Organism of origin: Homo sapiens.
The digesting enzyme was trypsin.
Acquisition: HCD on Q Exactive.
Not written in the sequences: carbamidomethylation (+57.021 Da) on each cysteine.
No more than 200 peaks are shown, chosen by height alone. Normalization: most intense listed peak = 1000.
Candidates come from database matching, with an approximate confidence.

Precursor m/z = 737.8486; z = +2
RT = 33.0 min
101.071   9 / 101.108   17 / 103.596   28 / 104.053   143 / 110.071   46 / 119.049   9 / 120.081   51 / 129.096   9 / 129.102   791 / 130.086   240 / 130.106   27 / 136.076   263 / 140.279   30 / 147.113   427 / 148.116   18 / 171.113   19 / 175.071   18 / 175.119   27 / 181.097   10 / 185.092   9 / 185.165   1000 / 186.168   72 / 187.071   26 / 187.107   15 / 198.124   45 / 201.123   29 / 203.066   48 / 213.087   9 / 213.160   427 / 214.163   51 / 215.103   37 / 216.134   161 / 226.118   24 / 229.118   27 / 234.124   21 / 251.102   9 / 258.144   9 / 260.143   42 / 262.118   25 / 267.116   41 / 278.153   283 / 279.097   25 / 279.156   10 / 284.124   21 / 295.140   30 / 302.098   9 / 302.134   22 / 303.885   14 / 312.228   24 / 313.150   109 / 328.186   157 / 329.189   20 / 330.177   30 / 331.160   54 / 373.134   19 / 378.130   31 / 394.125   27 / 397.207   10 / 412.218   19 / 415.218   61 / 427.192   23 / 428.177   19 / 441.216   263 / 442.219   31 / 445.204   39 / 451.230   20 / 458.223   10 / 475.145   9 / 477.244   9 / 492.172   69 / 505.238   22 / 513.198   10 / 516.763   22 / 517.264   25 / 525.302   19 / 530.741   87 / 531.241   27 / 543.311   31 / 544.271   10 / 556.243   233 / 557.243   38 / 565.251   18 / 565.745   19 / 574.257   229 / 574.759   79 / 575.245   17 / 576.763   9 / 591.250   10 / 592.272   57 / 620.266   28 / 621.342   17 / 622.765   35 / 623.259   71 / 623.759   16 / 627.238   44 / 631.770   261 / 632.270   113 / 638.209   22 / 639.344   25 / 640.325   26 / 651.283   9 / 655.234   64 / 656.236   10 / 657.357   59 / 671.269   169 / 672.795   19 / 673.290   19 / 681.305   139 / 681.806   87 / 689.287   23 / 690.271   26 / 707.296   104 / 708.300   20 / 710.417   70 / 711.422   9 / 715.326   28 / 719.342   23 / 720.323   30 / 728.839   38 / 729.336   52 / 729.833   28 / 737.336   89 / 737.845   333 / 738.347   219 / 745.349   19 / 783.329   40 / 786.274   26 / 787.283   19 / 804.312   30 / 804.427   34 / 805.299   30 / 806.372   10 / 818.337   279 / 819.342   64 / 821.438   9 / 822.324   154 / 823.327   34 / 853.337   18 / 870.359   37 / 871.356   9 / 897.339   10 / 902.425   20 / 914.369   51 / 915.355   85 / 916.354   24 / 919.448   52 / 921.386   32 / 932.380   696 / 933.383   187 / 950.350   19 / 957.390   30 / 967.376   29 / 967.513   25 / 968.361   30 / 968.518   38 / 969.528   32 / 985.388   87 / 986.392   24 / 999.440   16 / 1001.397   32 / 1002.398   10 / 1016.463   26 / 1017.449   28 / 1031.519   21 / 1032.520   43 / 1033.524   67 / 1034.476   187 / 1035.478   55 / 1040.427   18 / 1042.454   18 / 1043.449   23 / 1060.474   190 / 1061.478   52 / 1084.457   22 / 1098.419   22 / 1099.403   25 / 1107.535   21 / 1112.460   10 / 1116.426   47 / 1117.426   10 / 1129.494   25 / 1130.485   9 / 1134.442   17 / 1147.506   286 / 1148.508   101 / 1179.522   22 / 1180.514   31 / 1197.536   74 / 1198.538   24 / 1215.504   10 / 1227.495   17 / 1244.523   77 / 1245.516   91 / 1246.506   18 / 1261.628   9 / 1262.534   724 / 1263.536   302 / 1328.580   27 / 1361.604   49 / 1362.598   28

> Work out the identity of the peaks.
185.165 a2
129.102 y1-H2O
1262.534 y10
932.380 y7
147.113 y1
213.160 b2
737.845 prec^2
1263.536 y10 iso1
1147.506 y9
278.153 y2
818.337 y6
136.076 imm. Y
441.216 y3
631.770 y10^2
130.086 y1-NH3
556.243 y4
574.257 y9^2
738.347 prec^2 iso1
1060.474 y8
933.383 y7 iso1
1034.476 b9
671.269 y5
216.134 internal SK
328.186 b3
104.053 imm. M
681.305 y11^2
632.270 y10^2 iso1
313.150 internal DSK-H2O
1148.508 y9 iso1
1245.516 y10-NH3
681.806 y11^2 iso1
530.741 y8^2
915.355 y7-NH3
574.759 y9^2 iso1
1244.523 y10-H2O
1197.536 b10
186.168 a2 iso1
623.259 y10-NH3^2
492.172 internal NFDD
819.342 y6 iso1
415.218 b4
657.357 b6
1035.478 b9 iso1
331.160 internal DSK
729.336 prec-NH3^2
1061.478 y8 iso1
919.448 b8
120.081 imm. F
214.163 b2 iso1
914.369 y7-H2O
1361.604 y11
203.066 internal DS
198.124 internal SK-H2O
260.143 y2-H2O
445.204 internal DSKN
557.243 y4 iso1
728.839 prec-H2O^2
215.103 internal VD
622.765 y10-H2O^2
804.427 b7
1180.514 b10-NH3
378.130 internal FDD
442.219 y3 iso1
543.311 b5
330.177 internal SKN
729.833 prec-NH3^2 iso1
1362.598 y11 iso1
1017.449 b9-NH3
394.125 internal DDY
531.241 y8^2 iso1
1328.580 b11
130.106 y1-H2O iso1
1016.463 b9-H2O
640.325 b6-NH3
279.097 internal DY
262.118 internal NF
639.344 b6-H2O
1129.494 y9-H2O
1198.538 b10 iso1
916.354 y7-NH3 iso1
1043.449 y8-NH3
505.238 internal KNFD
1179.522 b10-H2O
302.134 internal VDS
234.124 internal NF-CO
284.124 internal VDS-H2O
329.189 b3 iso1
902.425 b8-NH3
673.290 y11-NH3^2 iso1
525.302 b5-H2O
565.745 y9-NH3^2
672.795 y11-NH3^2
565.251 y9-H2O^2
148.116 y1 iso1
175.071 internal DS-CO
101.108 imm. K
623.759 y10-NH3^2 iso1
187.107 internal VD-CO
397.207 b4-H2O
279.156 y2 iso1
477.244 internal SKNF
251.102 internal DY-CO

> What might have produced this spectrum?
LVDSKNFDDYMK
Posterior probability: 99%

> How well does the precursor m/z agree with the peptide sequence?
The m/z calculates to 737.8478, so the error is +1.1 ppm.